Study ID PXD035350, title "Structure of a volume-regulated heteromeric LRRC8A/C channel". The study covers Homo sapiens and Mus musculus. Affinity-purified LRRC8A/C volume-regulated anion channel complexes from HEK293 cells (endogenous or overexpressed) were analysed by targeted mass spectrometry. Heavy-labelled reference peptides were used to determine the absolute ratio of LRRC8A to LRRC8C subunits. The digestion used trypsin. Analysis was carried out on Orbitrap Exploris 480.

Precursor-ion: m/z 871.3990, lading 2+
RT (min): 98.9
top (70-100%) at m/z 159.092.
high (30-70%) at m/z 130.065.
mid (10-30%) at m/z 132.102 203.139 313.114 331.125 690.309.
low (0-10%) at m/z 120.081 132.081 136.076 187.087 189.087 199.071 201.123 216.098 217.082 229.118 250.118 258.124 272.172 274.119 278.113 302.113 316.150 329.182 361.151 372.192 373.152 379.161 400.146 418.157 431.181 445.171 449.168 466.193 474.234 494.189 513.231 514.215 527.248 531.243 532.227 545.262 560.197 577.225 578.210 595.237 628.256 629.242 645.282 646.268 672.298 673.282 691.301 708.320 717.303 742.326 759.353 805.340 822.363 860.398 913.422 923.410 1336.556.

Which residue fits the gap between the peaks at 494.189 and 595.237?
The distance between the peaks is 101.048, which fits the residue mass of threonine (T), 101.048.

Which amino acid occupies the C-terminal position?
L/I (leucine or isoleucine).

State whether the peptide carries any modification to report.
No, nothing to report.

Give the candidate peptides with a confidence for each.
* DTNYTLNTDSLDWAL | 0.99

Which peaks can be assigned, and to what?
| m/z | ion |
|---|---|
| 132.102 | y1 |
| 136.076 | immonium Y |
| 159.092 | immonium W |
| 189.087 | a2 |
| 199.071 | b2-H2O |
| 201.123 | internal SL |
| 203.139 | y2 |
| 216.098 | internal TN |
| 217.082 | b2 |
| 229.118 | internal LD |
| 250.118 | internal NY-CO |
| 258.124 | internal WA |
| 274.119 | internal DW-CO |
| 278.113 | internal NY |
| 302.113 | internal DW |
| 313.114 | b3-H2O |
| 316.150 | internal DSL |
| 329.182 | internal TLN |
| 331.125 | b3 |
| 361.151 | internal TNY-H2O |
| 373.152 | internal DWA |
| 379.161 | internal TNY |
| 418.157 | internal NTDS |
| 466.193 | a4 |
| 494.189 | b4 |
| 577.225 | b5-H2O |
| 578.210 | b5-NH3 |
| 595.237 | b5 |
| 690.309 | b6-H2O |
| 708.320 | b6 |
| 805.340 | b7-NH3 |
| 822.363 | b7 |
| 923.410 | b8 |
| 1336.556 | b12-NH3 |

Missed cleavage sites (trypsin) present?
None present.